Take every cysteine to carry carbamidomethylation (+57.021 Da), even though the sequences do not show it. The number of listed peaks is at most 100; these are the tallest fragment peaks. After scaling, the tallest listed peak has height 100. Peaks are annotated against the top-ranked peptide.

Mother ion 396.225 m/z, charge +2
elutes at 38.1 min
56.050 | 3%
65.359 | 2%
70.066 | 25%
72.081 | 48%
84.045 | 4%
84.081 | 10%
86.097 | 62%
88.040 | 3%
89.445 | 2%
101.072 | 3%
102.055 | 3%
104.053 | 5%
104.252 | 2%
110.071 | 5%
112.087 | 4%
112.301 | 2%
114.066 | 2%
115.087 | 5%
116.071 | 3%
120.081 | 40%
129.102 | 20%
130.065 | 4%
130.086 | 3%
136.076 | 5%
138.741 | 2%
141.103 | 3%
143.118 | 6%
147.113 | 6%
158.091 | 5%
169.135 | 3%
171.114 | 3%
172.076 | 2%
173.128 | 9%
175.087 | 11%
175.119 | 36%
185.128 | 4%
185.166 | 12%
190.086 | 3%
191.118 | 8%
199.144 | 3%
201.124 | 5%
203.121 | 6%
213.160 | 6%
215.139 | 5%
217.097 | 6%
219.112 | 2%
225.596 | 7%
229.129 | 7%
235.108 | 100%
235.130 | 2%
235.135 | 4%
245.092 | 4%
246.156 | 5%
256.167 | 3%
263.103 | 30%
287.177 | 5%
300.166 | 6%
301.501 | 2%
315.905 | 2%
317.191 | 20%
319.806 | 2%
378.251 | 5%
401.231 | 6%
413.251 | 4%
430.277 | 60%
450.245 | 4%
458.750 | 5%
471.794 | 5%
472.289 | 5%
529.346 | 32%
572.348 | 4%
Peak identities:
y1+ 175.119
y2+ 246.156
y3+ 317.191
y4+ 430.277
y5+ 529.346
b2+ 263.103
y1-NH3+ 158.091
y2-NH3+ 229.129
y3-NH3+ 300.166
y4-NH3+ 413.251
b2-H2O+ 245.092
a1+ 88.040
a2+ 235.108
int(LA) 185.128
int(VL-CO) 185.166
int(VL) 213.160
int(LAA) 256.167
imm. V 72.081
imm. L/I 86.097
imm. R-NH3 112.087
imm. F 120.081
Suggested sequence: DFVLAAR
Estimated confidence: confident, 99%
PTMs: none
Elemental formula: C36H58N10O10
Share of listed intensity explained: 66%
Protein match: NADH-quinone oxidoreductase subunit C (OGH68_21435, A0ABY6ICS8)
Observed mass: 790.435 Da
Order taken from the database: D1-F2

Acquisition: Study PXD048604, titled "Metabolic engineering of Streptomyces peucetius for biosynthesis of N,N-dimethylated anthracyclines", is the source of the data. Organism(s): Streptomyces peucetius subsp. caesius. The digestion used trypsin. The fragmentation method was HCD, and the measurements were made on Q Exactive HF.